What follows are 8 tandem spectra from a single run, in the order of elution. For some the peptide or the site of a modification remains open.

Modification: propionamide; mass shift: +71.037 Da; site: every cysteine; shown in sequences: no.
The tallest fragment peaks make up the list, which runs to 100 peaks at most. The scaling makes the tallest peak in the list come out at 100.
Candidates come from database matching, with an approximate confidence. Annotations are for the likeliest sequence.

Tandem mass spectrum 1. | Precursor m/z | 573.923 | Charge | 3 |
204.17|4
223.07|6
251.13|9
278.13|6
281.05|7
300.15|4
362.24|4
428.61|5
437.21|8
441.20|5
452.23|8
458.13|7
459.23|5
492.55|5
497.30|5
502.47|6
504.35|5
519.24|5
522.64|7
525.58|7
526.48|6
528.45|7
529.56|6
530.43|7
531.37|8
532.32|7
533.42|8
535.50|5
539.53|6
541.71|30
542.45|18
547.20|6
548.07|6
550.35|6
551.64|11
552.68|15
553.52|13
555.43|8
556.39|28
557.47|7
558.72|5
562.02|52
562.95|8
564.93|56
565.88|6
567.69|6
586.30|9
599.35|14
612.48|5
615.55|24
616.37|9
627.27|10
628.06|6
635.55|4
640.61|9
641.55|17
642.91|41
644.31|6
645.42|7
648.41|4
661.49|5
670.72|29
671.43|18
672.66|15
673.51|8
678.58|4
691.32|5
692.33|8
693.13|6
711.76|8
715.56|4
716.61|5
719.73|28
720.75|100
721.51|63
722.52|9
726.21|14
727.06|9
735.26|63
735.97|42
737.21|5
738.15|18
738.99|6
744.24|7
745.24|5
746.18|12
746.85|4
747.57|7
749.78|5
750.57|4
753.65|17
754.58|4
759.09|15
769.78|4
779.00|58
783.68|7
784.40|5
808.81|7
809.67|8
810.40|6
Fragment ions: 204.17 (y2), 251.13 (b2), 562.02 (y10^2), 627.27 (y11^2), 670.72 (y12^2), 735.26 (y13^2), 759.09 (b13^2), 779.00 (y14^2), 784.40 (b7)
ID: YSESMN[Deamidated]ANFIDKDGK [likely, 70%]; alternatively YSESMNAN[Deamidated]FIDKDGK [unlikely, 15%]; alternatively something unlisted [unlikely, 15%]
These differ only in where the modification sits.
Species: Clostridioides difficile

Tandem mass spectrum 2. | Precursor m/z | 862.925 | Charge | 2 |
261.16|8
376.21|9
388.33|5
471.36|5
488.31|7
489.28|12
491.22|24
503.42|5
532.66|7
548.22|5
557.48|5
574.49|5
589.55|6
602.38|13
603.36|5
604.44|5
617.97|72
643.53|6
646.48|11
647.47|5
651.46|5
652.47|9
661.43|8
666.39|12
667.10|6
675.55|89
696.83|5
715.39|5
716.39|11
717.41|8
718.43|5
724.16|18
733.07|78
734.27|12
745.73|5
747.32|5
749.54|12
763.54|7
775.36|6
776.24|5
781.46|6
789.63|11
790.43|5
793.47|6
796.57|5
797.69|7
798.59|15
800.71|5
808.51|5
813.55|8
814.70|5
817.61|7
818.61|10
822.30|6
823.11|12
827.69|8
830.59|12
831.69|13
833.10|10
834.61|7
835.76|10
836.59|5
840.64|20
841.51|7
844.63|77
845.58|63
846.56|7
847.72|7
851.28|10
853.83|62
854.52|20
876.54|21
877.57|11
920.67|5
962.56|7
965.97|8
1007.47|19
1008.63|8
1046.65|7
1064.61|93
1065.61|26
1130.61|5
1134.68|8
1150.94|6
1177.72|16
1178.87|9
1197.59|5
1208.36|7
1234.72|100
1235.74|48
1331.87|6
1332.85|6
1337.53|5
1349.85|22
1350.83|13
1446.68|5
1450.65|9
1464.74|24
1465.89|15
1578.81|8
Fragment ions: 261.16 (b2), 376.21 (b3), 388.33 (y3), 491.22 (b4), 548.22 (b5), 589.55 (y10^2), 617.97 (y11^2), 646.48 (y5), 647.47 (y5 M+1), 661.43 (b6), 666.39 (y12-H2O^2), 675.55 (y12^2), 718.43 (b7), 733.07 (y13^2), 775.36 (y6), 789.63 (y14^2), 853.83 (prec-H2O^2), 876.54 (y7), 877.57 (y7 M+1), 1007.47 (y8), 1008.63 (y8 M+1), 1046.65 (y9-H2O), 1064.61 (y9), 1065.61 (y9 M+1), 1177.72 (y10), 1178.87 (y10 M+1), 1234.72 (y11), 1235.74 (y11 M+1), 1337.53 (b12), 1349.85 (y12), 1350.83 (y12 M+1), 1446.68 (y13-H2O), 1450.65 (b13), 1464.74 (y13), 1465.89 (y13 M+1), 1578.81 (b14)
ID: FIDN[Deamidated]GIGMTEEEIKK [confident, 99%]
Theoretical neutral mass: 1723.8339 Da
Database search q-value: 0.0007
Species: Clostridioides difficile

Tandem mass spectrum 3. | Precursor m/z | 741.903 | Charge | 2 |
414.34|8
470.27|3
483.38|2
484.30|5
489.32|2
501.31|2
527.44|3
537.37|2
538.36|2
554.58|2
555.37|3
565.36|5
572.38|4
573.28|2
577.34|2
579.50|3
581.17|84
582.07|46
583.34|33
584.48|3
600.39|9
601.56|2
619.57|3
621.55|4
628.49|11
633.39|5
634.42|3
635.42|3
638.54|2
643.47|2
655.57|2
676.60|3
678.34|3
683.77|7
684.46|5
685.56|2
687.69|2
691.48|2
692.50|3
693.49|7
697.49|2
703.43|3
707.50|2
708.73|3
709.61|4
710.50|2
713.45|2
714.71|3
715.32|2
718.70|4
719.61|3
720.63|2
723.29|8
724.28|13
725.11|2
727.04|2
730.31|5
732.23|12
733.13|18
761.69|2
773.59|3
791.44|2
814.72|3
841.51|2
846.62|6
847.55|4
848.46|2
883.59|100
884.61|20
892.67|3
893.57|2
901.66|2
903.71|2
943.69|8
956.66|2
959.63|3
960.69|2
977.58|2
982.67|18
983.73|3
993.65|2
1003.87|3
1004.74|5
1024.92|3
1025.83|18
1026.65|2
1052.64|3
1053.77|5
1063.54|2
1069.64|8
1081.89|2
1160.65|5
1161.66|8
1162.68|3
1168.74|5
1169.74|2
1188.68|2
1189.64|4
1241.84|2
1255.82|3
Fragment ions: 414.34 (y4), 483.38 (b5-H2O), 484.30 (b5-NH3), 501.31 (b5), 527.44 (y5), 572.38 (a6), 583.34 (b6-NH3), 584.48 (b6-NH3 M+1), 600.39 (b6), 601.56 (b6 M+1), 628.49 (y12^2), 655.57 (y6), 697.49 (b7), 733.13 (prec-H2O^2), 883.59 (y8), 884.61 (y8 M+1), 982.67 (y9), 983.73 (y9 M+1), 1052.64 (b10-NH3), 1053.77 (y10), 1069.64 (b10), 1168.74 (y11), 1169.74 (y11 M+1), 1255.82 (y12)
ID: LNSN[Deamidated]AVPMQLPIGK [probable, 90%]; alternatively LN[Deamidated]SNAVPMQLPIGK [unlikely, 5%]
These differ only in where the modification sits.
Theoretical neutral mass: 1481.7912 Da
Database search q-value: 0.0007
Species: Clostridioides difficile

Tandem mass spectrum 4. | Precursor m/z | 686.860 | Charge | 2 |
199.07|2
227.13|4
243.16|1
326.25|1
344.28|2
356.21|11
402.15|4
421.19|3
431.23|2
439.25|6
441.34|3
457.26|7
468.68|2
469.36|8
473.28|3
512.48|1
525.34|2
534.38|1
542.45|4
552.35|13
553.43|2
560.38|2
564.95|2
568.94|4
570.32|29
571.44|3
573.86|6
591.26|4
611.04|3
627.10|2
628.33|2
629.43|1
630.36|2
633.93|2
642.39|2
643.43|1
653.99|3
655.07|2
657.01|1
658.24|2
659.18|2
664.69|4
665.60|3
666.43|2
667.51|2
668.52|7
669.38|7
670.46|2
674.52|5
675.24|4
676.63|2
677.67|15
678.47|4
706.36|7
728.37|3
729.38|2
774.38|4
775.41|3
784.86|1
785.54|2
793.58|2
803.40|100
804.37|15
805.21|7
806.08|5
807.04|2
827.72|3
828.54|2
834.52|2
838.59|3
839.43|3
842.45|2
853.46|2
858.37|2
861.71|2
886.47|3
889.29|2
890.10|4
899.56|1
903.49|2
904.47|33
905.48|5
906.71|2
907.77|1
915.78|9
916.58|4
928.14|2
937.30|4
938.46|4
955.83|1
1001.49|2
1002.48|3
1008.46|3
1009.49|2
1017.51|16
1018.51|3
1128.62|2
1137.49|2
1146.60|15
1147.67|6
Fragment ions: 227.13 (b2), 356.21 (b3), 421.19 (y3), 441.34 (a4), 469.36 (b4), 542.45 (a5), 552.35 (b5-H2O), 553.43 (b5-H2O M+1), 570.32 (b5), 571.44 (b5 M+1), 591.26 (y5), 667.51 (b6), 677.67 (prec-H2O^2), 706.36 (y6), 803.40 (y7), 804.37 (y7 M+1), 886.47 (y8-H2O), 904.47 (y8), 905.48 (y8 M+1), 1017.51 (y9), 1018.51 (y9 M+1), 1146.60 (y10), 1147.67 (y10 M+1)
ID: IIEITPN[Deamidated]GIMDR [confident, 98%]
Theoretical neutral mass: 1371.7068 Da
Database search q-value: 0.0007
Species: Clostridioides difficile

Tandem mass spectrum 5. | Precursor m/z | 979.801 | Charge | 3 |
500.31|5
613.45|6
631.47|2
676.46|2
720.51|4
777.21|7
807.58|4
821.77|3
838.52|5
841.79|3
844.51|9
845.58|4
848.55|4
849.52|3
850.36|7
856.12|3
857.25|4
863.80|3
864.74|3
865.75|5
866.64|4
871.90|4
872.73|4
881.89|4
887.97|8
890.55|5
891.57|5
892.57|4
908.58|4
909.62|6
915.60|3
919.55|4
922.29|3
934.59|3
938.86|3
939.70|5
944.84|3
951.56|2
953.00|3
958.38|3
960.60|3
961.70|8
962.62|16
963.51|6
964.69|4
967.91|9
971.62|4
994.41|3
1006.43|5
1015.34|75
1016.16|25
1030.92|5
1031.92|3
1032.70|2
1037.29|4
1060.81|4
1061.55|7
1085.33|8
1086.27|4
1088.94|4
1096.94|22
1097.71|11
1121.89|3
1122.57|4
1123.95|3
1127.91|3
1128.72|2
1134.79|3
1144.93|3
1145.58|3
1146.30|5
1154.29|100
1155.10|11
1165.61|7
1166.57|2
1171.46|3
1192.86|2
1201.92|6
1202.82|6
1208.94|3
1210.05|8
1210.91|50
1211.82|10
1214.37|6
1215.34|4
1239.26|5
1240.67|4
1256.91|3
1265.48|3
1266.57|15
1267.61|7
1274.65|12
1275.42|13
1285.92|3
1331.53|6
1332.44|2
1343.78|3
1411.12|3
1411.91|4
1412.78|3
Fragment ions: 631.47 (b5), 720.51 (y6), 844.51 (y23-H2O^3 or y23-NH3^3), 848.55 (y8), 908.58 (b7), 919.55 (y9), 1015.34 (y19^2), 1096.94 (y20^2), 1154.29 (y21^2), 1210.91 (y22^2), 1266.57 (y12), 1267.61 (y12 M+1), 1274.65 (y23^2)
ID: EFIQLNYSPYEGN[Deamidated]DSFLAGATENTKK [likely, 75%]; alternatively EFIQLN[Deamidated]YSPYEGNDSFLAGATENTKK [unlikely, 5%]; alternatively something unlisted [unlikely, 20%]
These differ only in where the modification sits.

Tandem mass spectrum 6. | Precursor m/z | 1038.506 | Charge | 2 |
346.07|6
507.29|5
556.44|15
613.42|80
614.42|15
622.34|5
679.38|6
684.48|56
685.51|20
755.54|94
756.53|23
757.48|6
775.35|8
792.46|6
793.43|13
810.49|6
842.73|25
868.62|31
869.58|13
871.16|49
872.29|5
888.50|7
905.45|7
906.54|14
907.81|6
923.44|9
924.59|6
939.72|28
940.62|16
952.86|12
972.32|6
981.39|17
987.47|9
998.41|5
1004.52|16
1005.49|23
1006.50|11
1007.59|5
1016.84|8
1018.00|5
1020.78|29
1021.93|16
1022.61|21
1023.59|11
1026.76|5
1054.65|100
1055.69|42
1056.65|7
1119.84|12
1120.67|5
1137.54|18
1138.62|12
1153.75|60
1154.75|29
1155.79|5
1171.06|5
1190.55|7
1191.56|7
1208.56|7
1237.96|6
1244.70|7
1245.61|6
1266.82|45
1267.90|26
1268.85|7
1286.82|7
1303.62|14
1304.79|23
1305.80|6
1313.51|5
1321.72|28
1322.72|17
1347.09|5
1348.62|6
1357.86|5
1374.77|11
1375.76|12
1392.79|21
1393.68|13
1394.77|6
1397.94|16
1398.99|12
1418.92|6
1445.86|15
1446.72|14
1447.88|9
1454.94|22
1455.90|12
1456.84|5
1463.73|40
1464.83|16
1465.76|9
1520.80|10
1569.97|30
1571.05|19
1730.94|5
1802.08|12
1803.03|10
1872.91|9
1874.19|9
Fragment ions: 507.29 (b5), 556.44 (y6), 613.42 (y7), 614.42 (y7 M+1), 622.34 (b6), 679.38 (b7), 684.48 (y8), 685.51 (y8 M+1), 755.54 (y9), 756.53 (y9 M+1), 792.46 (b8-H2O), 793.43 (b8-NH3), 810.49 (b8), 842.73 (y18^2), 868.62 (y10), 869.58 (y10 M+1), 871.16 (y19^2), 905.45 (b9-H2O), 906.54 (b9-NH3), 923.44 (b9), 924.59 (b9 M+1), 939.72 (y11), 940.62 (y11 M+1), 952.86 (y20^2), 1004.52 (b10-H2O), 1005.49 (b10-NH3), 1006.50 (b10-NH3 M+1), 1022.61 (b10), 1023.59 (b10 M+1), 1054.65 (y12), 1055.69 (y12 M+1), 1137.54 (b11), 1138.62 (b11 M+1), 1153.75 (y13), 1154.75 (y13 M+1), 1190.55 (b12-H2O), 1208.56 (b12), 1266.82 (y14), 1267.90 (y14 M+1), 1303.62 (b13-H2O), 1321.72 (b13), 1322.72 (b13 M+1), 1374.77 (b14-H2O), 1375.76 (b14-NH3), 1392.79 (b14), 1393.68 (b14 M+1), 1397.94 (y15), 1398.99 (y15 M+1), 1454.94 (y16), 1455.90 (y16 M+1), 1463.73 (b15), 1464.83 (b15 M+1), 1520.80 (b16), 1569.97 (y17), 1571.05 (y17 M+1), 1730.94 (b18), 1802.08 (b19), 1803.03 (b19 M+1), 1872.91 (b20)
ID: DGYGNN[Deamidated]GMLVDALAAGPLAAGK [probable, 95%]
Theoretical neutral mass: 2074.9994 Da
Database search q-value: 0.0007
Species: Clostridioides difficile

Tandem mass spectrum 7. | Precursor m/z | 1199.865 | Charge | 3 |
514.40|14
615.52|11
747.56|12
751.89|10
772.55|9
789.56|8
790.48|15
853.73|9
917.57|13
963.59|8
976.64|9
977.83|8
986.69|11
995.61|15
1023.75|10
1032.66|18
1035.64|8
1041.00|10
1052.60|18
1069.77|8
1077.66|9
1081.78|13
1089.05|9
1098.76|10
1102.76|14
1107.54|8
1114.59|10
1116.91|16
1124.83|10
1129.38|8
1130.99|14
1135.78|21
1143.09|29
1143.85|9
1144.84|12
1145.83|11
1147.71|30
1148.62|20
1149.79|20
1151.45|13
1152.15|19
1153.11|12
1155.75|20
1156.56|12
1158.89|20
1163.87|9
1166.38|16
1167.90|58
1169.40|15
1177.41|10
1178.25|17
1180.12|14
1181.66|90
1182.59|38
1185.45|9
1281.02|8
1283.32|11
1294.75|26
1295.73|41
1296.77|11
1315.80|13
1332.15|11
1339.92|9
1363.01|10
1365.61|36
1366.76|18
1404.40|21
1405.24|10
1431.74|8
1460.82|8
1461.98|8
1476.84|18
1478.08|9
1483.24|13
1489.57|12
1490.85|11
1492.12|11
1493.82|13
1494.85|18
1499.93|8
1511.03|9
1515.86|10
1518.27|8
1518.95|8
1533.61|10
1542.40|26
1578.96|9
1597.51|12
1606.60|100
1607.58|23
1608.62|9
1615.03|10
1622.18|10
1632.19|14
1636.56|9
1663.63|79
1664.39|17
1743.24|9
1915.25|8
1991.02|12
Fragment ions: 514.40 (y5), 615.52 (y6), 747.56 (y13^2), 772.55 (y7-NH3), 789.56 (y7), 853.73 (y15^2), 917.57 (y8), 995.61 (b17^2), 1032.66 (y9), 1035.64 (b9-H2O), 1041.00 (y18^2), 1147.71 (y10), 1148.62 (y10 M+1), 1294.75 (y11), 1315.80 (b11), 1365.61 (y12), 1366.76 (y12 M+1), 1404.40 (b24^2), 1493.82 (y13), 1515.86 (b13), 1632.19 (y28^2)
ID: EFGVEESKFM[Oxidation]DSIDEMVIQAFDDQCTGANPR at M+2 [possible, 60%]; alternatively EFGVEESKFMDSIDEM[Oxidation]VIQAFDDQCTGANPR at M+2 [unlikely, 30%]
These differ only in where the modification sits.
Species: Clostridioides difficile

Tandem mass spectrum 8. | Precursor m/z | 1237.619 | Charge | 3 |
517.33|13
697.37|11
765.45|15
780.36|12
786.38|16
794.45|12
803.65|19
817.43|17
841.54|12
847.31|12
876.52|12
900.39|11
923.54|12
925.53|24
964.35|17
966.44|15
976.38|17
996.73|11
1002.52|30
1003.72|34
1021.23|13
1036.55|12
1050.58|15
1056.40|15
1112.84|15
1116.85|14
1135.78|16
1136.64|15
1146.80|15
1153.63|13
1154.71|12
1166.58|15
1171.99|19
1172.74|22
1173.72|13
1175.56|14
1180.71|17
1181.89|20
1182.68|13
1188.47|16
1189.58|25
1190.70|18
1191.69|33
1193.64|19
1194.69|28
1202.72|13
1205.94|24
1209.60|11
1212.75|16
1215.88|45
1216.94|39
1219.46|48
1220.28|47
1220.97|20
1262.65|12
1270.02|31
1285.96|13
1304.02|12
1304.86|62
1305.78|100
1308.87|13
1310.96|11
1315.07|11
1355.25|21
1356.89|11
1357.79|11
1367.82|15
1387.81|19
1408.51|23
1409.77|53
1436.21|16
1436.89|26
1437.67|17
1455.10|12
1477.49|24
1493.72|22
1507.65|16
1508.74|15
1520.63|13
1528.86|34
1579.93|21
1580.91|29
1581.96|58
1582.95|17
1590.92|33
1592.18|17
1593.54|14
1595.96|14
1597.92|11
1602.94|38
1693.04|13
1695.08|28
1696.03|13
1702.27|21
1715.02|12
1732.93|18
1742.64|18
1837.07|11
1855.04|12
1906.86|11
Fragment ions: 841.54 (b8), 1002.52 (y8), 1172.74 (y10), 1173.72 (y10 M+1), 1194.69 (b11-H2O), 1220.97 (y22^2), 1270.02 (b24^2), 1304.86 (b25^2), 1356.89 (y12), 1357.79 (y12 M+1), 1436.21 (b27^2), 1590.92 (y29-H2O^2)
ID: VEGLIDTLAHYGADEVIVVDDEALAVYTTEPYTK at M+1 [possible, 55%]; alternatively something unlisted [possible, 45%]

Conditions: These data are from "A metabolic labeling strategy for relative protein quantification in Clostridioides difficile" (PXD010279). Species of origin: Clostridioides difficile 630. The study establishes 15N metabolic labeling for relative protein quantification in Clostridioides difficile 630Δerm. Cytosolic proteomes of cells grown in complex medium (BHI) and two minimal media (CDMM, CDCM), harvested in late exponential and early stationary phase in biological triplicates, were spiked with a 15N-labelled heavy standard and compared with label-free quantification (NSAF, LFQ). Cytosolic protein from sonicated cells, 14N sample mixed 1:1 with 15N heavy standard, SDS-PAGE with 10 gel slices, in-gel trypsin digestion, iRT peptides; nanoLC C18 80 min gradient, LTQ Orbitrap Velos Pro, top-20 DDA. Sample conditions: strain: 630Δerm; material: cells; extract: cytosolic protein fraction; medium: brain heart infusion (BHI) complex medium; time: late exponential phase; internal standard: 15N-labelled cells grown on 15N-CDCM. Digestion of the proteins employed trypsin. Instrument and fragmentation method: LTQ Orbitrap Velos, CID. Fragment masses are of low resolution, good to about 0.5 m/z.